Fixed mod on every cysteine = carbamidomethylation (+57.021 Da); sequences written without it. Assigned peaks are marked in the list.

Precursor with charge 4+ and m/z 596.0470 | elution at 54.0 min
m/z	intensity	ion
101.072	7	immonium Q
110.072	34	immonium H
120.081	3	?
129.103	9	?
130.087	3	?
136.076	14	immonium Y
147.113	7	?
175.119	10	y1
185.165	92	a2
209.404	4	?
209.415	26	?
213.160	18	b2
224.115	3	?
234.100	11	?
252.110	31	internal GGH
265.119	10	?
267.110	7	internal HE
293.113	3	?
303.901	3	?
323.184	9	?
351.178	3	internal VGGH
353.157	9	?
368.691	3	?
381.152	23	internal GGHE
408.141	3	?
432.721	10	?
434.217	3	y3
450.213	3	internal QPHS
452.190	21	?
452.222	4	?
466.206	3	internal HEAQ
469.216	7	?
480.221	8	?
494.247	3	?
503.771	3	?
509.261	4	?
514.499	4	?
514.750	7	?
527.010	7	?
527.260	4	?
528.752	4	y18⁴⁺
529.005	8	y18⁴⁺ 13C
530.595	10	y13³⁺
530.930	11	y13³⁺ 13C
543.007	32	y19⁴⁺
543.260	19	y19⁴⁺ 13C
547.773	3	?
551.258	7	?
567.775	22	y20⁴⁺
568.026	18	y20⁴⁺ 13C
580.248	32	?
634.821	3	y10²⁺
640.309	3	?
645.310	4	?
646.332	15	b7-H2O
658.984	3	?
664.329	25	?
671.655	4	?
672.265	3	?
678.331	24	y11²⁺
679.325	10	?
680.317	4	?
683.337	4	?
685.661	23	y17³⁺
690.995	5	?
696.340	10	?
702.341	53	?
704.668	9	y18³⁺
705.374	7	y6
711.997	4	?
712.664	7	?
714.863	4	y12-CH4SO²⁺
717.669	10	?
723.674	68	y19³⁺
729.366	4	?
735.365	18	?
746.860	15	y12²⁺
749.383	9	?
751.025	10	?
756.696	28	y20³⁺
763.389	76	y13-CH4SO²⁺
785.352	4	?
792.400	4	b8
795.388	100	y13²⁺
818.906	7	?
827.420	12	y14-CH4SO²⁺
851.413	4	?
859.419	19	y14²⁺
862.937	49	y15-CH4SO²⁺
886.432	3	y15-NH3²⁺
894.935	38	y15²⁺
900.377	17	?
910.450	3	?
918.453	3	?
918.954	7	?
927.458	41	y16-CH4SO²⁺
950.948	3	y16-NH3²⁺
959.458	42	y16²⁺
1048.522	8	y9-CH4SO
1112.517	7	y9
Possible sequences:
1) IVGGHEAQPHSRPYM[Oxidation]ASLQMR	95%
Molecular formula: C101H161N33O30S2
Calculated mass: 2380.1529 Da
Error: +2.5 ppm
Explained intensity: 68%
Cleavages seen: 15 of 20
Neutral mass: 2380.159 Da
Residues the ladder does not order: P13-M15, A16-L18, Q19-M20

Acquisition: Species sampled: Homo sapiens. Conditions of this sample: material: stimulated saliva; extract: LysC and trypsin digest; method: nano-LC C18 reversed phase, Q Exactive HF, top12 DDA HCD. Fragmentation was carried out by HCD.